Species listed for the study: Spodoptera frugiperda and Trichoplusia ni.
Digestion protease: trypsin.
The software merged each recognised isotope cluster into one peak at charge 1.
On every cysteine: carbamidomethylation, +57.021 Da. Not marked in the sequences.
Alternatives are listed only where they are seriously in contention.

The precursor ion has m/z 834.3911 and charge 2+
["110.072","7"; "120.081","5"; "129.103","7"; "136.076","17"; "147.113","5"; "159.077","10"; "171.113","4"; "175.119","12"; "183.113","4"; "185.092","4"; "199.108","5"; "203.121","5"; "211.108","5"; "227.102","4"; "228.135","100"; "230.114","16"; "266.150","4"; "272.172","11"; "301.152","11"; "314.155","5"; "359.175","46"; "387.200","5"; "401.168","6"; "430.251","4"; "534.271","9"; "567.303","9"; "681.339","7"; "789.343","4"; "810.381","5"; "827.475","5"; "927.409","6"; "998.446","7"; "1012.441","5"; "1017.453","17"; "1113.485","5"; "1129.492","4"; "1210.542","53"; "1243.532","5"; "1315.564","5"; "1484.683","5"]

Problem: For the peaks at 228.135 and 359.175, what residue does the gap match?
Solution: The two peaks differ by 131.040; this matches methionine (M), residue mass 131.040.

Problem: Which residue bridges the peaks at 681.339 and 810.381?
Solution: gap=129.042; residue=glutamate (E); residue mass=129.043

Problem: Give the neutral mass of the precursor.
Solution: Neutral mass = 2 × (m/z − 1.00728) = 1666.768 Da.

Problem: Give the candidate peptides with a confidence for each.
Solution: LNMVPTSDEFGMAQK 0.99

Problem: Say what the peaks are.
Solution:
* 228.14 = b2
* 1210.54 = y11
* 359.18 = b3
* 534.27 = y5
* 129.10 = y1-H2O
* 681.34 = y6
* 401.17 = int PTSD
* 147.11 = y1
* 1012.44 = y9
* 211.11 = b2-NH3
* 810.38 = y7
* 120.08 = immonium F
* 199.11 = int PT
* 1113.49 = y10
* 171.11 = int PT-CO

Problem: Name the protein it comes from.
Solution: Isochorismatase domain-containing protein 1 (LOC118280026, A0A9R0DIW2, Spodoptera frugiperda), residues 187 to 201.

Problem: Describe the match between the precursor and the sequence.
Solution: Theoretical m/z 834.3920; mass error -1.1 ppm.

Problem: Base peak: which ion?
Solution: The peak at m/z 228.135 is assigned to b2, which represents the first 2 residues (LN), charge 1+.

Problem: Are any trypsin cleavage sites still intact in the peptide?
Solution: Count: 0.